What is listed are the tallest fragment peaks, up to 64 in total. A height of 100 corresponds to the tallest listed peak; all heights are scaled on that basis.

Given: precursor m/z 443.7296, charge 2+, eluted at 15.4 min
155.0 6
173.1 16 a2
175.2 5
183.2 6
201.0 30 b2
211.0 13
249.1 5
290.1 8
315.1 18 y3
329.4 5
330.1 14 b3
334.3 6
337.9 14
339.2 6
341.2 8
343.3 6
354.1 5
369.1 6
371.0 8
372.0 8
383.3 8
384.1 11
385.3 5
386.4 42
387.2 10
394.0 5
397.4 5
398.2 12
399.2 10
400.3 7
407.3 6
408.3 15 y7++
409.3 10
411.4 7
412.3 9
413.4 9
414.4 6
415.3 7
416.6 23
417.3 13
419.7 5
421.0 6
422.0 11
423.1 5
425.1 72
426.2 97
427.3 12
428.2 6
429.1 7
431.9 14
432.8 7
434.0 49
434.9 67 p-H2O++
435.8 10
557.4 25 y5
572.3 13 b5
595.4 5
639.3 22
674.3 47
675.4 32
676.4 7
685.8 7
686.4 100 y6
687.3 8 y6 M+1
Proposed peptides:
1) AEELEPAK | 95%
Modifications: none; Theoretical neutral mass: 885.4444 Da; Precursor mass error: +0.3 ppm; Intensity explained: 29%; Cleavages seen: 4 of 7; Residues whose order the peaks leave open: L4-E5, P6-K8

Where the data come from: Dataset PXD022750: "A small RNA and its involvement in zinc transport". The material is from Haloferax volcanii. Sample conditions: strain: H66; genotype: wild type; material: cells; extract: cytosolic fraction; medium: Hv-Ca medium with uracil; time: exponential phase (OD650 0.6-0.74). Protease used: trypsin. The instrument was LTQ Orbitrap Velos, and the fragmentation method was CID. Low-resolution MS/MS; allow 0.5 m/z on fragment masses.